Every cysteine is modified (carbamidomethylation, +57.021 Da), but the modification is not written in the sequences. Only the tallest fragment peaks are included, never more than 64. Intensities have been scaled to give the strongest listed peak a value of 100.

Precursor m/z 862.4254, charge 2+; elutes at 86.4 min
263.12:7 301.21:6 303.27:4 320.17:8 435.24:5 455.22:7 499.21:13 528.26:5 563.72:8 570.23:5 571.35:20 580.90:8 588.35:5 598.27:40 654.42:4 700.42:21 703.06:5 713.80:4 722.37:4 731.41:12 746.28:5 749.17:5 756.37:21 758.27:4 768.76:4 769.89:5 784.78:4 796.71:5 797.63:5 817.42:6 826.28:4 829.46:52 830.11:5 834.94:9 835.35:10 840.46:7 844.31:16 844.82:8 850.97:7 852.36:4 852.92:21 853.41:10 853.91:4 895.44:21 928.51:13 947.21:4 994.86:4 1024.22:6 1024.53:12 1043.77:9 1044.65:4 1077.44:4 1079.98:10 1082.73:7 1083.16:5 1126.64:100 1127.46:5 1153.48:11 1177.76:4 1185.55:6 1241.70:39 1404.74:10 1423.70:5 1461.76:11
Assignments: 571.35 is y5, 700.42 is y6, 829.46 is y7, 928.51 is y8, 1126.64 is y10, 1241.70 is y11, 1404.74 is y12, 703.06 is y12²⁺, 1461.76 is y13, 731.41 is y13²⁺, 263.12 is b2, 320.17 is b3, 598.27 is b5, 895.44 is b8, 1024.53 is b9, 1153.48 is b10, 455.22 is a4, 570.23 is a5, 853.41 is parent-H2O²⁺, 1127.46 is y10 M+1
Proposed sequence: VYGYDPTVEEPSVLR
Conf.: 99%
Other possibilities: none
Molecular formula: C78H118N18O26; Monoisotopic mass: 1722.8465 Da; Precursor mass error: -5.9 ppm; Intensity explained: 59%; Cleavages seen: 8 of 14; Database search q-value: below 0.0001; Order taken from the database: V1-Y2, P6-T7, P11-R15

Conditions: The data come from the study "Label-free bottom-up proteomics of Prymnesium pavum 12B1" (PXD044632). Source organism: Prymnesium parvum. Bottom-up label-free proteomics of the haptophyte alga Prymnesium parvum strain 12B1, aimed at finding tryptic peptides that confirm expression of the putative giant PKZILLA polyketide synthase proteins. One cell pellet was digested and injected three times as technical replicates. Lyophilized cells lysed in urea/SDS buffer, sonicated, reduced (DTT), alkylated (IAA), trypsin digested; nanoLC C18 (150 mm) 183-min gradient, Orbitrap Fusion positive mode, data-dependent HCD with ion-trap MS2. The digesting enzyme was trypsin. Instrument used: Orbitrap Fusion. Fragmentation used: CID. Expect fragment mass errors of up to 0.5 m/z.